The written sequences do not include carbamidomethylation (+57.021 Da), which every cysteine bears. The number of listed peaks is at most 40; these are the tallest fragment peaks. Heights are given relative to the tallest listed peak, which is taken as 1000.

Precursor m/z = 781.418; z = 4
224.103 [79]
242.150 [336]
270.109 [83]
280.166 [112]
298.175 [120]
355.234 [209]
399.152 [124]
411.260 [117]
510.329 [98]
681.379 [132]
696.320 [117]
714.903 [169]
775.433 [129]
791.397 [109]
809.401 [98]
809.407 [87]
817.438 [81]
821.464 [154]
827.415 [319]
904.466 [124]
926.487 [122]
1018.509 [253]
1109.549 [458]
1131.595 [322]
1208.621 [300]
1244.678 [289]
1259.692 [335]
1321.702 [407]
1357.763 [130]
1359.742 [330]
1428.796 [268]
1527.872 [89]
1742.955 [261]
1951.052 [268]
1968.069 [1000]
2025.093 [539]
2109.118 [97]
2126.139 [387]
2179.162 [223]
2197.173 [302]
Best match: ESAEPVTLVATGPQTNVALLLNSHPELHGK
Confidence: high, 99%
Chemical formula: C137H224N38O45; Share of listed intensity explained: 68%; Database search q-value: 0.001; Source protein: Pyrimidine-specific ribonucleoside hydrolase RihA (rihA, A0A7H8UMV0); Protein positions: 114-143; Protein's organism: Enterobacter cloacae; Neutral mass: 3121.643 Da
Labelled peaks: 270.109 = b3-H2O; 280.166 = internal PVT-H2O; 298.175 = internal PVT; 399.152 = b4-H2O; 411.260 = internal PVTL; 510.329 = internal PVTLV; 696.320 = b7-H2O; 714.903 = y13²⁺; 809.401 = b8-H2O; 817.438 = y7; 821.464 = y15²⁺; 827.415 = b8; 904.466 = y8; 926.487 = b9; 1018.509 = y9; 1131.595 = y10; 1244.678 = y11; 1357.763 = y12; 1428.796 = y13; 1527.872 = y14; 1742.955 = y16; 1951.052 = y18-NH3; 1968.069 = y18; 2025.093 = y19; 2109.118 = y20-NH3; 2126.139 = y20; 2179.162 = y21-H2O; 2197.173 = y21

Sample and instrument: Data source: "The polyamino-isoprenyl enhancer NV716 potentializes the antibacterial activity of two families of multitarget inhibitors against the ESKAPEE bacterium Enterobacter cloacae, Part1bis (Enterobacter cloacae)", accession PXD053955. In terms of species, the sample is from Enterobacter cloacae. Cells treated overnight with probe plus NV716 were bead-lysed, clicked to desthiobiotin-PEG3-azide and enriched on streptavidin. Proteins ran briefly into a NuPAGE gel and were trypsin digested. LC-MS/MS ran on a Q Exactive Plus with HCD, label-free quantification. Protease for the digest: trypsin. The data come from Q Exactive Plus. Fragments with a clear isotope pattern were recalculated as singly charged ions.